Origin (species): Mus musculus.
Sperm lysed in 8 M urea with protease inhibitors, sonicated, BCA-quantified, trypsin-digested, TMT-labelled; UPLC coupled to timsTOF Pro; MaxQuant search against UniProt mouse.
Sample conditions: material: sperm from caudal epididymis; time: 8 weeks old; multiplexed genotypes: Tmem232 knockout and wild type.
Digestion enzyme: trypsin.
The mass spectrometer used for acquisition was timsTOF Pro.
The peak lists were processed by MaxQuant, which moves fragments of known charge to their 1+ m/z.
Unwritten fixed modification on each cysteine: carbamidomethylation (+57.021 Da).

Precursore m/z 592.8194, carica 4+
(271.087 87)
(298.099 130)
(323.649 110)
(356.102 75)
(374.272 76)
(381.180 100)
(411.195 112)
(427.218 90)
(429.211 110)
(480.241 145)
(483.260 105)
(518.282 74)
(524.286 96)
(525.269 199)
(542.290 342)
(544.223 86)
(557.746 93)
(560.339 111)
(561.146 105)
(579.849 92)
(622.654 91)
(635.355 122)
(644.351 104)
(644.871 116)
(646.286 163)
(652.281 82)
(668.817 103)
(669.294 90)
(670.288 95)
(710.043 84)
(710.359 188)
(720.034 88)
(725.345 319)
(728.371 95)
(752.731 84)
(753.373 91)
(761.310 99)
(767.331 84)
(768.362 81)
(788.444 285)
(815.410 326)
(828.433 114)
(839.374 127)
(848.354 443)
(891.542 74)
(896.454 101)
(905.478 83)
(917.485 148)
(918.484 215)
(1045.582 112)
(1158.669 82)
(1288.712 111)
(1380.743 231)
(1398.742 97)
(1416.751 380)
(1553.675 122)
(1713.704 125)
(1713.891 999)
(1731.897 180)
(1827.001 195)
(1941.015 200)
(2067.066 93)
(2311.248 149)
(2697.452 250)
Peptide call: IISNNLSN[Ammonia-loss]IEELKEIDADVKK
Est. probability: 0.65
Could also be: something unlisted - 0.35
Annotated peaks:
y(3): 374.272
y(5): 560.339
y(7): 788.444
y(8): 917.485
y(9): 1045.582
y(10): 1158.669
y(10)++: 579.849
y(11)++: 644.351
y(12): 1416.751
y(15): 1713.891
y(16): 1827.001
y(17): 1941.015
b(5): 542.290
y(11)-H2O++: 635.355
y(12)-H2O: 1398.742
y(16)-NH3++: 905.478
b(5)-H2O: 524.286
b(5)-NH3: 525.269
b(16)-NH3++: 896.454
int(ISNN): 429.211